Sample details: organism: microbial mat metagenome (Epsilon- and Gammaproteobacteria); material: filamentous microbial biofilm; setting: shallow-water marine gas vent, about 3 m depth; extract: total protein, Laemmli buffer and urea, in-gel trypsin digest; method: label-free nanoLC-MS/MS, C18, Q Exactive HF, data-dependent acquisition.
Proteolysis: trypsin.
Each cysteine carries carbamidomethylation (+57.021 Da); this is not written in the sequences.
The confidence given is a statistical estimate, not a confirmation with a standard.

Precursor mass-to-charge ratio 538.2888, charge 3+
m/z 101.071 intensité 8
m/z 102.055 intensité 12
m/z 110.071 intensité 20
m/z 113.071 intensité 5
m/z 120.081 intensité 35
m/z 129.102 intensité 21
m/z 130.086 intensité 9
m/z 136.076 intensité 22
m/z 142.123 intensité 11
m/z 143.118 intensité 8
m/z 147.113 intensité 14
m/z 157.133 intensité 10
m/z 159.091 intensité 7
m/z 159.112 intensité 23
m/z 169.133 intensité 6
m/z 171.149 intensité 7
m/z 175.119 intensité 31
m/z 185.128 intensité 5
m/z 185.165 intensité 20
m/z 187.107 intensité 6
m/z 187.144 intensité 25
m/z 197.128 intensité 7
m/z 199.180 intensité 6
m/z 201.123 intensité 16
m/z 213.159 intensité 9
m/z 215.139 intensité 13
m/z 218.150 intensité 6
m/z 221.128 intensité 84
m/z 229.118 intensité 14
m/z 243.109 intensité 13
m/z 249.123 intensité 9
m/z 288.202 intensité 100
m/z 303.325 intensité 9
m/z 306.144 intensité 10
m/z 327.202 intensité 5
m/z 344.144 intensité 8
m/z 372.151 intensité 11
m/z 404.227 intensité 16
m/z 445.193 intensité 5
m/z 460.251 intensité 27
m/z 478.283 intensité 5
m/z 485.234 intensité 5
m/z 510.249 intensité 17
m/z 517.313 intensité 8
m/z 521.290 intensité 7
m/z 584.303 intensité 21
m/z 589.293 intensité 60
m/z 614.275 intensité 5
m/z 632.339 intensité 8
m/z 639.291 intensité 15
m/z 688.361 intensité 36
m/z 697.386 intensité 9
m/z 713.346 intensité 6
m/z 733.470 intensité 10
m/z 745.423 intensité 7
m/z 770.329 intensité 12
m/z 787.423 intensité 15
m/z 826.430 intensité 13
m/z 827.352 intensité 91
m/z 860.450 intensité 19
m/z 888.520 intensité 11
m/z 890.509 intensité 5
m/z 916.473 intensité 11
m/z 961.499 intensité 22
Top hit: IVNQEIEVVEGDIR 99%
Modified residues: none
Error: -1.4 ppm
Cleavages seen: 10 of 13
Order not shown by the fragments: I1-V2, Q4-E5, G11-D12
Annotation:
m/z 101.071 intensité 8 (imm Q)
m/z 102.055 intensité 12 (imm E)
m/z 110.071 intensité 20 (?)
m/z 113.071 intensité 5 (?)
m/z 120.081 intensité 35 (?)
m/z 129.102 intensité 21 (?)
m/z 130.086 intensité 9 (?)
m/z 136.076 intensité 22 (?)
m/z 142.123 intensité 11 (?)
m/z 143.118 intensité 8 (?)
m/z 147.113 intensité 14 (?)
m/z 157.133 intensité 10 (?)
m/z 159.091 intensité 7 (?)
m/z 159.112 intensité 23 (?)
m/z 169.133 intensité 6 (?)
m/z 171.149 intensité 7 (?)
m/z 175.119 intensité 31 (y1)
m/z 185.128 intensité 5 (?)
m/z 185.165 intensité 20 (a2)
m/z 187.107 intensité 6 (?)
m/z 187.144 intensité 25 (?)
m/z 197.128 intensité 7 (?)
m/z 199.180 intensité 6 (?)
m/z 201.123 intensité 16 (?)
m/z 213.159 intensité 9 (b2)
m/z 215.139 intensité 13 (?)
m/z 218.150 intensité 6 (?)
m/z 221.128 intensité 84 (?)
m/z 229.118 intensité 14 (?)
m/z 243.109 intensité 13 (?)
m/z 249.123 intensité 9 (?)
m/z 288.202 intensité 100 (y2)
m/z 303.325 intensité 9 (?)
m/z 306.144 intensité 10 (?)
m/z 327.202 intensité 5 (b3)
m/z 344.144 intensité 8 (?)
m/z 372.151 intensité 11 (int NQE)
m/z 404.227 intensité 16 (?)
m/z 445.193 intensité 5 (?)
m/z 460.251 intensité 27 (y4)
m/z 478.283 intensité 5 (?)
m/z 485.234 intensité 5 (int NQEI)
m/z 510.249 intensité 17 (?)
m/z 517.313 intensité 8 (?)
m/z 521.290 intensité 7 (?)
m/z 584.303 intensité 21 (b5)
m/z 589.293 intensité 60 (y5)
m/z 614.275 intensité 5 (?)
m/z 632.339 intensité 8 (?)
m/z 639.291 intensité 15 (?)
m/z 688.361 intensité 36 (y6)
m/z 697.386 intensité 9 (b6)
m/z 713.346 intensité 6 (?)
m/z 733.470 intensité 10 (?)
m/z 745.423 intensité 7 (?)
m/z 770.329 intensité 12 (?)
m/z 787.423 intensité 15 (y7)
m/z 826.430 intensité 13 (b7)
m/z 827.352 intensité 91 (?)
m/z 860.450 intensité 19 (?)
m/z 888.520 intensité 11 (?)
m/z 890.509 intensité 5 (?)
m/z 916.473 intensité 11 (y8)
m/z 961.499 intensité 22 (?)
Looks chimeric with: TFGMEGMFR [z=2] - 249.123 b2 | 306.144 b3 | 510.249 y4 | 639.291 y5 | 770.329 y6 | 827.352 y7